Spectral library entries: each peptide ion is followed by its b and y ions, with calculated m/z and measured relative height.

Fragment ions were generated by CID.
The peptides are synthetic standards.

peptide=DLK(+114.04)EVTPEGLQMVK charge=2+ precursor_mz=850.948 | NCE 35
377.222 0.030 "y3"
471.256 0.380 "b3"
505.280 0.040 "y4"
600.299 0.090 "b4"
618.364 0.020 "y5"
662.841 0.010 "b11^2+"
675.386 0.080 "y6"
699.367 0.250 "b5"
728.361 0.040 "b12^2+"
736.893 0.420 "y12^2+"
777.895 0.020 "b13^2+"
793.435 0.190 "y13^2+"
800.415 0.360 "b6"
804.428 0.030 "y7"
901.481 1.000 "y8"
1002.529 0.760 "y9"
1026.510 0.030 "b8"
1083.532 0.020 "b9"
1101.597 0.380 "y10"
1196.616 0.030 "b10"
1230.640 0.390 "y11"
1324.674 0.040 "b11"
1455.715 0.030 "b12"
1554.783 0.060 "b13"

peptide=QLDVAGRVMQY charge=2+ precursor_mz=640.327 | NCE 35
182.081 0.060 "y1"
242.150 0.030 "b2"
310.140 0.120 "y2"
357.177 0.050 "b3"
377.189 0.010 "y6^2+"
441.180 0.150 "y3"
456.245 0.090 "b4"
462.242 0.020 "y8^2+"
485.761 0.070 "b9^2+"
519.755 0.040 "y9^2+"
527.282 0.140 "b5"
540.249 0.170 "y4"
549.790 1.000 "b10^2+"
576.298 0.030 "y10^2+"
584.304 0.040 "b6"
696.350 0.030 "y5"
740.405 0.100 "b7"
753.371 0.260 "y6"
824.408 0.270 "y7"
839.473 0.130 "b8"
923.477 0.060 "y8"
970.514 0.270 "b9"
1038.504 0.140 "y9"
1098.572 0.080 "b10"

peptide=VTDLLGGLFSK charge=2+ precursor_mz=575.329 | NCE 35
201.123 0.060 "b2"
234.145 0.040 "y2"
316.150 0.100 "b3"
381.213 0.100 "y3"
429.234 0.150 "b4"
494.297 0.030 "y4"
525.795 0.040 "y10^2+"
542.318 0.500 "b5"
551.319 0.170 "y5"
599.340 0.080 "b6"
608.340 1.000 "y6"
656.361 0.020 "b7"
721.424 0.410 "y7"
769.445 0.080 "b8"
834.508 0.080 "y8"
916.514 0.070 "b9"
949.535 0.340 "y9"
1003.546 0.030 "b10"
1050.583 0.040 "y10"

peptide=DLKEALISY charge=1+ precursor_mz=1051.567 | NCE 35
357.213 0.020 "b3"
486.256 0.080 "b4"
557.293 0.100 "b5"
670.377 0.370 "b6"
695.361 0.020 "y6"
783.461 1.000 "b7"
823.456 0.060 "y7"
870.493 0.450 "b8"
936.540 0.130 "y8"

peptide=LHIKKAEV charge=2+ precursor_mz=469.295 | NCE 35
223.634 0.120 "y4^2+"
251.150 0.930 "b2"
310.716 0.020 "b5^2+"
318.166 0.010 "y3"
346.234 0.040 "b6^2+"
364.234 0.330 "b3"
410.756 0.500 "b7^2+"
412.753 0.950 "y7^2+"
446.261 0.190 "y4"
492.329 0.020 "b4"
574.356 0.350 "y5"
620.424 0.050 "b5"
687.440 1.000 "y6"
691.461 0.060 "b6"
820.504 0.020 "b7"
824.499 0.020 "y7"

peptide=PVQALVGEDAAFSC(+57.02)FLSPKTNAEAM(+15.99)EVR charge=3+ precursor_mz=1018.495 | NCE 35
325.187 0.040 "b3"
396.224 0.070 "b4"
509.308 0.090 "b5"
582.788 0.010 "y10^2+"
608.377 0.090 "b6"
621.302 0.010 "y5"
631.314 0.020 "y11^2+"
665.398 0.020 "b7"
674.830 0.070 "y12^2+"
794.441 0.020 "b8"
804.906 0.010 "y14^2+"
884.921 0.010 "y15^2+"
909.468 0.020 "b9"
928.438 0.080 "y16^2+"
980.505 0.020 "b10"
1001.972 0.060 "y17^2+"
1009.506 0.010 "b19^2+"
1036.473 0.020 "y9"
1037.490 0.080 "y18^2+"
1051.542 0.020 "b11"
1073.009 0.100 "y19^2+"
1130.522 0.130 "y20^2+"
1195.044 0.160 "y21^2+"
1198.610 0.020 "b12"
1223.554 1.000 "y22^2+"
1261.620 0.030 "y11"
1273.089 0.530 "y23^2+"
1285.642 0.010 "b13"
1329.630 0.160 "y24^2+"
1348.653 0.020 "y12"
1365.149 0.140 "y25^2+"
1429.178 0.060 "y26^2+"
1705.825 0.010 "b16"

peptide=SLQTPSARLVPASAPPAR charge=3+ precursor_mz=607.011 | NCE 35
201.123 0.010 "b2"
220.634 0.020 "y4^2+"
256.153 0.010 "y5^2+"
329.182 0.020 "b3"
383.714 1.000 "y8^2+"
430.230 0.070 "b4"
433.248 0.020 "y9^2+"
440.262 0.360 "y4"
477.772 0.060 "b9^2+"
511.299 0.070 "y5"
527.282 0.690 "b5"
575.833 0.040 "b11^2+"
598.331 0.240 "y6"
654.867 0.070 "b13^2+"
669.368 0.040 "y7"
690.386 0.340 "b14^2+"
695.402 0.300 "y14^2+"
745.926 0.180 "y15^2+"
766.421 0.840 "y8"
787.438 0.020 "b16^2+"
809.955 0.130 "y16^2+"
954.537 0.030 "b9"
1053.605 0.390 "b10"

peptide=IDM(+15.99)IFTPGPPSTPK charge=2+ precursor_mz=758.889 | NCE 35
244.166 0.030 "y2"
345.213 0.030 "y3"
376.154 0.090 "b3"
489.238 0.080 "b4"
529.298 0.020 "y5"
626.351 0.070 "y6"
636.306 0.250 "b5"
644.834 0.040 "y12^2+"
683.372 0.040 "y7"
702.347 0.030 "y13^2+"
737.354 0.370 "b6"
780.425 1.000 "y8"
881.473 0.460 "y9"
891.428 0.030 "b8"
1028.541 0.330 "y10"
1141.625 0.080 "y11"
1172.566 0.030 "b11"
1273.613 0.080 "b12"

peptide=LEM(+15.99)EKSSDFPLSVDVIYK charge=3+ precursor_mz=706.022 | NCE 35
243.134 0.030 "b2"
310.176 0.040 "y2"
390.169 0.020 "b3"
423.260 0.030 "y3"
468.703 0.040 "b8^2+"
517.300 1.000 "y9^2+"
519.212 0.040 "b4"
522.329 0.040 "y4"
542.237 0.210 "b9^2+"
590.763 0.320 "b10^2+"
637.356 0.120 "y5"
647.307 0.270 "b5"
648.348 0.080 "y11^2+"
690.821 0.170 "b12^2+"
691.864 0.040 "y12^2+"
734.339 0.010 "b6"
736.424 0.190 "y6"
740.355 0.020 "b13^2+"
797.869 0.030 "b14^2+"
799.427 0.010 "y14^2+"
821.371 0.010 "b7"
823.456 0.480 "y7"
847.403 0.030 "b15^2+"
863.949 0.020 "y15^2+"
903.945 0.060 "b16^2+"
936.398 0.250 "b8"
937.466 0.350 "y16^2+"
985.477 0.050 "b17^2+"
1033.593 0.300 "y9"
1083.466 0.380 "b9"
1180.519 0.010 "b10"

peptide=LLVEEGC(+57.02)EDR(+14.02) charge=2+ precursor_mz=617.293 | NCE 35
189.135 0.120 "y1"
227.175 0.370 "b2"
304.162 0.120 "y2"
325.632 0.030 "y5^2+"
326.244 0.190 "b3"
390.153 0.040 "y6^2+"
433.204 0.120 "y3"
454.674 0.070 "y7^2+"
455.286 0.240 "b4"
504.209 1.000 "y8^2+"
560.751 0.170 "y9^2+"
584.329 0.750 "b5"
593.235 0.280 "y4"
641.350 0.070 "b6"
650.256 0.800 "y5"
779.299 0.710 "y6"
801.381 0.040 "b7"
908.341 0.970 "y7"
930.424 0.090 "b8"
1007.410 0.940 "y8"
1045.451 0.120 "b9"
1120.494 0.020 "y9"

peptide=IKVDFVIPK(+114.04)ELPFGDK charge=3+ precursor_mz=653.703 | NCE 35
242.186 0.020 "b2"
319.161 0.010 "y3"
341.255 0.010 "b3"
456.282 0.020 "b4"
466.230 0.010 "y4"
524.277 0.020 "y8^2+"
563.282 0.120 "y5"
572.803 1.000 "y9^2+"
577.850 0.030 "b9^2+"
603.350 0.030 "b5"
629.346 0.190 "y10^2+"
642.372 0.130 "b10^2+"
676.366 0.040 "y6"
678.880 0.010 "y11^2+"
698.914 0.050 "b11^2+"
702.419 0.140 "b6"
747.440 0.010 "b12^2+"
752.414 0.030 "y12^2+"
805.409 0.050 "y7"
809.927 0.030 "y13^2+"
815.503 0.520 "b7"
820.974 0.010 "b13^2+"
849.485 0.030 "b14^2+"
859.462 0.170 "y14^2+"
906.998 0.100 "b15^2+"
923.509 0.010 "y15^2+"
1144.600 0.070 "y9"

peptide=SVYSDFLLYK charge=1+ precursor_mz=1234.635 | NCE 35
423.260 0.261 "y3"
536.344 0.370 "y4"
552.230 0.065 "b5"
683.413 1.000 "y5"
699.298 0.261 "b6"
798.440 0.239 "y6"
812.383 0.630 "b7"
885.472 0.370 "y7"
925.467 0.500 "b8"
1048.535 0.500 "y8"
1088.530 0.304 "b9"